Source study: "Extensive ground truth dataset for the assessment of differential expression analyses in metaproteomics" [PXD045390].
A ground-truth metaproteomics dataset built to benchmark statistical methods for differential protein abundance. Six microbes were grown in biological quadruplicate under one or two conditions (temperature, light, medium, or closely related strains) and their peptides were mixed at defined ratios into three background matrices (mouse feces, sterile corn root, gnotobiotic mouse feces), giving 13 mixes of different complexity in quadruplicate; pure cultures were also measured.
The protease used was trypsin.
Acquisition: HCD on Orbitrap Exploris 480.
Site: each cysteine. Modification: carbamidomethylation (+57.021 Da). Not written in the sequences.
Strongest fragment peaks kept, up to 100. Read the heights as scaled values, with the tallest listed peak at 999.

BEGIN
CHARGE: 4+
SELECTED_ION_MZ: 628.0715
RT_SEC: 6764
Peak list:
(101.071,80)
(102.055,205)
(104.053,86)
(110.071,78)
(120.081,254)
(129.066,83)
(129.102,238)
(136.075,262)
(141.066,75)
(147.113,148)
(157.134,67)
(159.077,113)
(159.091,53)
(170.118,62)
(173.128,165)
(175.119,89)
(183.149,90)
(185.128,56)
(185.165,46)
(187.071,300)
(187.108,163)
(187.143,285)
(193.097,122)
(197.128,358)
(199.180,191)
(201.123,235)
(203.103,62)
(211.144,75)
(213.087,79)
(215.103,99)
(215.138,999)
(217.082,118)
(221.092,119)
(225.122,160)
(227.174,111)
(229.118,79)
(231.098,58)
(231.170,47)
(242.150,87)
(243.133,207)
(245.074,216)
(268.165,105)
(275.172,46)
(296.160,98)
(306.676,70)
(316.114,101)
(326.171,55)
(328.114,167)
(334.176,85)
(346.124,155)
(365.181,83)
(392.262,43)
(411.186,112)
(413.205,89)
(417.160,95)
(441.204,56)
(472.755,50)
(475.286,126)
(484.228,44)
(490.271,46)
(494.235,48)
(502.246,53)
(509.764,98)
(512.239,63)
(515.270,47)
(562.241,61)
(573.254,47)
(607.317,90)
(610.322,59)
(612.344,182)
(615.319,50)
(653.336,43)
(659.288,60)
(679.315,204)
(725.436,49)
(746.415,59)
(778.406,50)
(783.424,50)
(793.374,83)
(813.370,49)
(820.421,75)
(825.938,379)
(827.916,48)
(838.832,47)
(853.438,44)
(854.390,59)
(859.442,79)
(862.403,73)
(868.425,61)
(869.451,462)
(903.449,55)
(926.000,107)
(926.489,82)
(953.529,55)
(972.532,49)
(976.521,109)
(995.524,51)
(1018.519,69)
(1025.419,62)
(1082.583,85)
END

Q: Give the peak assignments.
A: immonium Q at 101.07 | a1 at 102.06 | immonium H at 110.07 | y1-H2O at 129.10 | y1 at 147.11 | a2 at 215.14 | b2-H2O at 225.12 | b2 at 243.13 | y2 at 275.17 | b3-H2O at 296.16 | y5²⁺ at 306.68 | internal-ADE at 316.11 | internal-PDD at 328.11 | internal-DET at 346.12 | b4-H2O at 411.19 | internal-LSPD at 413.21 | internal-ADET at 417.16 | y4 at 475.29 | y5 at 612.34 | b6 at 659.29 | y6 at 725.44 | y14²⁺ at 825.94 | y15²⁺ at 869.45 | y16²⁺ at 926.00 | y8 at 953.53 | y17²⁺ at 976.52 | y9 at 1082.58

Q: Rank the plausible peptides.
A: EIADETLSPDDLKEDLIHSLQK 99%

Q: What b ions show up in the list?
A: b2 and b6.

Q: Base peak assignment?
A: The signal at m/z 215.138 is annotated a2: the first 2 residues (EI), charge 1+, minus CO.

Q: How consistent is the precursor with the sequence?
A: Against the calculated m/z of 628.0722, the error is -1.0 ppm.

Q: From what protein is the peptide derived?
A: DNA-directed RNA polymerase subunit omega (rpoZ, Q1MJ60, Rhizobium johnstonii), residues 52 to 73 (other genes whose proteins hold it: 1).